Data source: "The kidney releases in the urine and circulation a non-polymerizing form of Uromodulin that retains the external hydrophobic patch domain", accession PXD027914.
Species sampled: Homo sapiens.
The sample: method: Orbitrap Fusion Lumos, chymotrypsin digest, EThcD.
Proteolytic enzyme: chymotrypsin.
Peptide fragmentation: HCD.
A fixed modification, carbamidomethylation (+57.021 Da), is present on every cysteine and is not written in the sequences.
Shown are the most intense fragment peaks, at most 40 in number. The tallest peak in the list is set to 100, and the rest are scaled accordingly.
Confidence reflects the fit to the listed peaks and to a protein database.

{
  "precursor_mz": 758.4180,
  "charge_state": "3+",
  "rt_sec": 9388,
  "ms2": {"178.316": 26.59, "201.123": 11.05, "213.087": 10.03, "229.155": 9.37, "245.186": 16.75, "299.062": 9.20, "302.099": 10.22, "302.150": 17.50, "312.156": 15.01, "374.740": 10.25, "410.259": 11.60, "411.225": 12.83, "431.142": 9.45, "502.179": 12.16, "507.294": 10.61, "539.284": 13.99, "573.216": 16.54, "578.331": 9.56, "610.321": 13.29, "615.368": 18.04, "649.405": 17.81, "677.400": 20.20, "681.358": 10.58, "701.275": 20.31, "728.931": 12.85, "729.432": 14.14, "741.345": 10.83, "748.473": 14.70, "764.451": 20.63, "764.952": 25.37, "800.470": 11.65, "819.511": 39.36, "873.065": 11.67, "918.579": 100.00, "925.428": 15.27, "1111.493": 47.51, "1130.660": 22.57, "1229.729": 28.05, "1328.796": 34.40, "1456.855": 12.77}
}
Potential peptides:
#1 KLPPNVVAVPDVVQAAEDADIL - probable
Modified residues: none; Intensity explained: 67%; Protein: Glycerol-3-phosphate dehydrogenase [NAD(+)], cytoplasmic (GPD1, P21695); Location: 68-89; Organism: Homo sapiens; Observed mass: 2272.232 Da; Specificity: one end was not made by the enzyme
Peak labels:
mz,ion
213.09,internal PD
245.19,y2
302.10,internal DAD
312.16,internal VPD
374.74,b7^2
410.26,b8^2
411.23,internal VPDV
431.14,internal EDAD
507.29,internal PPNVV
539.28,internal PDVVQ
578.33,internal PPNVVA
610.32,internal PDVVQA
615.37,b12^2
649.41,b6
728.93,b14^2
729.43,b14^2+i
748.47,b7
764.45,b15^2
764.95,b15^2+i
819.51,b8
918.58,b9
1130.66,b11
1229.73,b12
1328.80,b13
1456.86,b14